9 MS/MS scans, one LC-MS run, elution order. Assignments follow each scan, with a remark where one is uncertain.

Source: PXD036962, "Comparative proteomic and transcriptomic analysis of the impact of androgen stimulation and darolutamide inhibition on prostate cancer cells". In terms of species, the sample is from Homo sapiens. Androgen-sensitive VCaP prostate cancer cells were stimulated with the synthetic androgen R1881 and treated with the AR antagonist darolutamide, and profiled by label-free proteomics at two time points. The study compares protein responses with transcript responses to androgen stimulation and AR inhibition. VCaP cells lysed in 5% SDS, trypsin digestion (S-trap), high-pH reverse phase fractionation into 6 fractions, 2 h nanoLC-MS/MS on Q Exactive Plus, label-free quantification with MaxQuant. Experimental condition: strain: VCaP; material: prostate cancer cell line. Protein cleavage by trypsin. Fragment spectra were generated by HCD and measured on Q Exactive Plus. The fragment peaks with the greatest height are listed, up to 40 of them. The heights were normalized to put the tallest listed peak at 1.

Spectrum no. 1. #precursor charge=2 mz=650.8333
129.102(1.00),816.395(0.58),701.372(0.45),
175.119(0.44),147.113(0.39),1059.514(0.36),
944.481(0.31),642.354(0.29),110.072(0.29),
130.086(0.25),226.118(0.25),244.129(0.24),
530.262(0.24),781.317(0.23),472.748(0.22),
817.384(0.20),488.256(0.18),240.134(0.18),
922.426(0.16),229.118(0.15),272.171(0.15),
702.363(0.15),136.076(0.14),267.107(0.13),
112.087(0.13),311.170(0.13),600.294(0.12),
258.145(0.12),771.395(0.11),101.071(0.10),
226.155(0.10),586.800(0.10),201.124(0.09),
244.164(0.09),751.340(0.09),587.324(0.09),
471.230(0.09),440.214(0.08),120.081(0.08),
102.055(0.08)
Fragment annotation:
816.395,y(7)
701.372,y(6)
175.119,y(1)
1059.514,y(9)
944.481,y(8)
530.262,y(9)++
472.748,y(8)++
488.256,y(4)
112.087,imm R-NH3
600.294,b(6)
101.071,a(2)
586.800,y(10)++
587.324,y(5)
471.230,y(4)-NH3
Best match: GAIDKDNVNQAR [firm]
Formula: C52H89N19O20
Mass error: -0.8 ppm
Intensity explained: 40%
Species: Homo sapiens

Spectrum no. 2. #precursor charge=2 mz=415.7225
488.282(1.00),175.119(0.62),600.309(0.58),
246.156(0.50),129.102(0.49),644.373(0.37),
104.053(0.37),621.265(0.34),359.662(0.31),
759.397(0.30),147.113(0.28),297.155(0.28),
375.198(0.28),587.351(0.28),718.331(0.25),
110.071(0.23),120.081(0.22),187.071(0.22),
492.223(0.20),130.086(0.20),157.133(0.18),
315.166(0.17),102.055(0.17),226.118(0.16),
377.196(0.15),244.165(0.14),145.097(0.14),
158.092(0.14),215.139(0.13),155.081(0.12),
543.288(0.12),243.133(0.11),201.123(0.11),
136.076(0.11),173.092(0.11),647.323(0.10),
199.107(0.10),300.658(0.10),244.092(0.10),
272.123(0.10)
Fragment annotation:
488.282,y(4)
175.119,y(1)
246.156,y(2)
375.198,y(3)
102.055,a(1)
158.092,y(1)-NH3
173.092,a(2)
272.123,b(3)
Best match: EAAAIEAR [good] or ADGPQKSK [speculative]
Formula: C34H59N11O13
Mass error: +1.3 ppm
Intensity explained: 29%
Species: Homo sapiens

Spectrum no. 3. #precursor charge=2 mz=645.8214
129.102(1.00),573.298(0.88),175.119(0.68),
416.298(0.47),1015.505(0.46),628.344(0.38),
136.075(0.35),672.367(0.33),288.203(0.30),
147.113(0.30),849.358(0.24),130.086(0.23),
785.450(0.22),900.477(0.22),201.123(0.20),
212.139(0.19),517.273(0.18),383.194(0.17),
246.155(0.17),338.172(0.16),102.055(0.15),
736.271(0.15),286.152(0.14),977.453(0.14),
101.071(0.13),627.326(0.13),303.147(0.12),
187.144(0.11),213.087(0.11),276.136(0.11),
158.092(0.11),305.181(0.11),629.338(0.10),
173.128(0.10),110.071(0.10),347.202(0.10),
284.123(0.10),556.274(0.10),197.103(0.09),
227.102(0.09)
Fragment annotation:
573.298,y(5)
175.119,y(1)
1015.505,y(9)
672.367,y(6)
785.450,y(7)
900.477,y(8)
212.139,b(2)-CH4SO
246.155,y(2)
102.055,imm E
276.136,b(2)
158.092,y(1)-NH3
347.202,y(3)
556.274,y(5)-NH3
Best match: M[Oxidation]KDDLVPETAR [firm]
Formula: C53H91N15O20S
Mass error: -0.2 ppm
Intensity explained: 40%
Species: Homo sapiens

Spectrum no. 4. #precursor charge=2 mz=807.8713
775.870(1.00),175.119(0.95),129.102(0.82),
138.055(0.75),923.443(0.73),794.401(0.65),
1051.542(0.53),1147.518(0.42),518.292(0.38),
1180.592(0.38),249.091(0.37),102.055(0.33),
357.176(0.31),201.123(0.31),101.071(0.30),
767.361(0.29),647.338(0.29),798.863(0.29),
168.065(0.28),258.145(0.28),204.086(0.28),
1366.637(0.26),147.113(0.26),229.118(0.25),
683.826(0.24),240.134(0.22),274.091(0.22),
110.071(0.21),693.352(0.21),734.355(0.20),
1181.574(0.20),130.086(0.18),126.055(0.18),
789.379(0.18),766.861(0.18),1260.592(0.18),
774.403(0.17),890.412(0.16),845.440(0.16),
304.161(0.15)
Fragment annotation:
775.870,prec-CH4SO++
175.119,y(1)
923.443,y(7)
794.401,y(6)
1051.542,y(8)
518.292,y(4)
1180.592,y(9)
249.091,b(2)
102.055,imm E
647.338,y(5)
798.863,prec-H2O++
1366.637,y(11)
683.826,y(11)++
734.355,y(12)++
304.161,y(2)
Best match: M[Oxidation]TGEEKEFETIER [firm]
Formula: C67H107N17O27S
Mass error: +2.3 ppm
Intensity explained: 49%
Species: Homo sapiens

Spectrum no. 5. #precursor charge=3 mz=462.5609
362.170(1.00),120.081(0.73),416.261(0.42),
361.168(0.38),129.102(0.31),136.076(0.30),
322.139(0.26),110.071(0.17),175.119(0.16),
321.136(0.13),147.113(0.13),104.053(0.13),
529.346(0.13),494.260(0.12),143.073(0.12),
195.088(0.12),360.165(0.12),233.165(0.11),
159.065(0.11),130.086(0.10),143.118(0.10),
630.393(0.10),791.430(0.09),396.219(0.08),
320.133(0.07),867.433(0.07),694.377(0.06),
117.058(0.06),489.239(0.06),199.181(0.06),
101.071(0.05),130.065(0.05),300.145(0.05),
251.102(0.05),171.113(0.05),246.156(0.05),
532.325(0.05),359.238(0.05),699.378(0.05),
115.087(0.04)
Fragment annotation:
120.081,imm F
129.102,y(1)-H2O
110.071,imm H
147.113,y(1)
104.053,imm M
233.165,a(2)
130.086,y(1)-NH3
867.433,y(8)-CH4SO
101.071,imm Q
Best match: FLGHAQM[Oxidation]FGSFK [tentative]
Apparently also in the isolation window: GKDYYQTLGLAR (3+), giving y(1) 175.119, y(2) 246.156, y(3) 359.238, y(4) 416.261, y(5) 529.346, y(6) 630.393

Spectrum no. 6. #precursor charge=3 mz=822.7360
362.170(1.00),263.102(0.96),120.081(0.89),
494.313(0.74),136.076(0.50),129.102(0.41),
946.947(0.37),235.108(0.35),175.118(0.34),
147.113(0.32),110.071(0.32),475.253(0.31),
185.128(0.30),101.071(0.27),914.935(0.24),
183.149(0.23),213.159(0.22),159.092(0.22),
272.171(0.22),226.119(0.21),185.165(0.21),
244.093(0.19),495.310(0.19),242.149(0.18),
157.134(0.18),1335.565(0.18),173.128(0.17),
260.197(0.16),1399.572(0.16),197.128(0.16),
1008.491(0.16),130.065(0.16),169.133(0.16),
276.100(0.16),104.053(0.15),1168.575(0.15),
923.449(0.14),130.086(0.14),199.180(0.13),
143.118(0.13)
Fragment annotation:
362.170,b(3)
263.102,b(2)
120.081,imm F
494.313,y(4)
129.102,y(1)-H2O
946.947,y(15)++
235.108,a(2)
147.113,y(1)
110.071,imm H
475.253,b(4)
101.071,imm Q
213.159,int VL
159.092,imm W
226.119,int PQ
185.165,int VL-CO
260.197,y(2)
197.128,int VP
169.133,int VP-CO
276.100,int QM[Oxidation]
104.053,imm M
1168.575,y(9)
130.086,y(1)-NH3
Best match: DFVLVPQM[Oxidation]SQHMEDWIPHLK [fair] or DFVLVPQMSQHM[Oxidation]EDWIPHLK [speculative]
Species: Homo sapiens

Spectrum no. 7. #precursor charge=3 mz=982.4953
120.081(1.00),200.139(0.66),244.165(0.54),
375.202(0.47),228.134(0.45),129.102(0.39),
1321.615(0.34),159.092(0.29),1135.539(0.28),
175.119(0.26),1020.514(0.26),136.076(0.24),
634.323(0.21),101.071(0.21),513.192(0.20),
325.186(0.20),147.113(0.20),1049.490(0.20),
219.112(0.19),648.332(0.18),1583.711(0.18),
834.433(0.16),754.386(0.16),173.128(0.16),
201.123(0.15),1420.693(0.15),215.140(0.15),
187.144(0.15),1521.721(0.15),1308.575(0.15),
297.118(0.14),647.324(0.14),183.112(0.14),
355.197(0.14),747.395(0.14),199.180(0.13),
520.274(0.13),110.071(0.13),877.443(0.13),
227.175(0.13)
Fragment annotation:
120.081,imm F
200.139,int LN-CO
244.165,y(2)
375.202,int VQF
228.134,int LN
129.102,y(1)-H2O
1321.615,y(10)
159.092,imm W
1135.539,y(9)
1020.514,y(8)
101.071,imm Q
513.192,b(5)-H2O
325.186,int PLN
147.113,y(1)
648.332,y(5)
834.433,y(7)
754.386,b(14)-H2O++
173.128,int TV-CO
201.123,int TV
1420.693,y(11)
215.140,int LT
187.144,int LT-CO
1521.721,y(12)
297.118,b(3)-H2O
647.324,b(12)-H2O++
183.112,int TV-H2O
355.197,y(3)-H2O
747.395,y(6)
199.180,int LL-CO
520.274,y(4)
227.175,int LL
Best match: EGQDTQSKPLNLLTVWDWSVQFEPK [good]
Formula: C134H201N33O42
Mass error: +1.1 ppm
Intensity explained: 83%
Species: Homo sapiens

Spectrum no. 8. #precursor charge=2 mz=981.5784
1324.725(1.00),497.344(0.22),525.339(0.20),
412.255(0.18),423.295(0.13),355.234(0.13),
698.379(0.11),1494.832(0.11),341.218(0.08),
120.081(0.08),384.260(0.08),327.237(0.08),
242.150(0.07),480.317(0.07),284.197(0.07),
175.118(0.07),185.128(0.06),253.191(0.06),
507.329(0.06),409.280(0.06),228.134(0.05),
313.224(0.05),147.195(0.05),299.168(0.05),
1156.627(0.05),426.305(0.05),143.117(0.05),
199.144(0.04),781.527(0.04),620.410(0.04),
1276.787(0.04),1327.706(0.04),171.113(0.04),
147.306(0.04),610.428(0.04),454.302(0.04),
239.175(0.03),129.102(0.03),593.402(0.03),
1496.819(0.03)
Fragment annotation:
1324.725,y(12)
497.344,a(6)
525.339,b(6)
355.234,b(4)
1494.832,y(14)
341.218,int LGLG
327.237,a(4)
242.150,int ALG
284.197,int LGL
175.118,y(1)
185.128,b(2)
507.329,b(6)-H2O
228.134,int GLG
1156.627,y(10)
143.117,int LG-CO
620.410,b(7)-H2O
171.113,int LG
Best match: IALGLGIPASATVAYILYR [good]
Formula: C93H152N22O24
Mass error: +3.7 ppm
Intensity explained: 63%
Species: Homo sapiens

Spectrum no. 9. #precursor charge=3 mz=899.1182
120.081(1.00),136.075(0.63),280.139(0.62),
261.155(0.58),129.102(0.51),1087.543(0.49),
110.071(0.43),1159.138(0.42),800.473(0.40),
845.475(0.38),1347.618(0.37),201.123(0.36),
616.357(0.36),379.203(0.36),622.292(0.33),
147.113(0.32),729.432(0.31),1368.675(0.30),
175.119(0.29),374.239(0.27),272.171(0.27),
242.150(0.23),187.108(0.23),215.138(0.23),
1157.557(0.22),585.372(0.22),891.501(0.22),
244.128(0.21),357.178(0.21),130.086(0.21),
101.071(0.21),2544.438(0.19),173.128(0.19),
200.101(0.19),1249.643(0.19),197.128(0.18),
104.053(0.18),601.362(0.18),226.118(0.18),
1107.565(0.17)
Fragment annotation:
120.081,imm F
261.155,y(2)
129.102,y(1)-H2O
1087.543,b(10)
800.473,b(7)
1347.618,b(12)
616.357,b(5)
147.113,y(1)
729.432,b(6)
374.239,y(3)
242.150,int LAG
244.128,y(2)-NH3
357.178,int LAGD
130.086,y(1)-NH3
101.071,imm Q
1249.643,y(11)
104.053,imm M
601.362,y(5)
Best match: RLFAQLAGDDMEVSATELM[Oxidation]NILNK [good]
Formula: C115H191N31O39S2
Mass error: -1.1 ppm
Intensity explained: 48%
Species: Homo sapiens